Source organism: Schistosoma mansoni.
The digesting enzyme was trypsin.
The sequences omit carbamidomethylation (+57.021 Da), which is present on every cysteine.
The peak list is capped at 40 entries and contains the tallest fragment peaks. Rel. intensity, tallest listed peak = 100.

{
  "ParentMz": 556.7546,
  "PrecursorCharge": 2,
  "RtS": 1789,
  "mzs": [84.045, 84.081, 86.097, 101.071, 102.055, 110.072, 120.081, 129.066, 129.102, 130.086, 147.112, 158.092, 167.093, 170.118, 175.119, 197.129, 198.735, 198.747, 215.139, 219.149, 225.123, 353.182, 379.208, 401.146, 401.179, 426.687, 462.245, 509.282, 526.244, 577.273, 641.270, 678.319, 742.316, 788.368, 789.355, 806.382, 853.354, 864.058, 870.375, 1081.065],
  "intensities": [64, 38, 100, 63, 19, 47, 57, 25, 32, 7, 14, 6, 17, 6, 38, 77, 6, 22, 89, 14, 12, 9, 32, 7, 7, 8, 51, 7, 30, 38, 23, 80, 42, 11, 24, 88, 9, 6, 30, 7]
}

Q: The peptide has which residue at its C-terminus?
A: Arginine, symbol R.

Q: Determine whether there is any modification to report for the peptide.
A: Yes. Modification(s): oxidation on M6.

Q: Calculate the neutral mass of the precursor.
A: By the relation M = (m/z − 1.00728) × 2, M is 1111.495 Da.

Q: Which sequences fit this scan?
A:
1. EIQTDM(+15.99)GFR (confident, 99%)

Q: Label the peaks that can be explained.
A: 86.097 imm(L/I); 215.139 a2; 806.382 y7-CH4SO; 678.319 y6-CH4SO; 84.045 imm(E-H2O); 101.071 imm(Q); 120.081 imm(F); 462.245 y4-CH4SO; 742.316 y6; 175.119 y1; 577.273 y5-CH4SO; 379.208 y3; 526.244 y4; 870.375 y7; 641.270 y5; 102.055 a1; 225.123 b2-H2O; 353.182 b3-H2O; 853.354 y7-NH3; 426.687 y7-H2O(2+); 158.092 y1-NH3

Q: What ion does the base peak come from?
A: m/z 86.097 is identified as imm(L/I), representing the immonium ion of leucine or isoleucine.

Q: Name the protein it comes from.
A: SH3_10 domain-containing protein (A0A5K4F489), residues 989 to 997.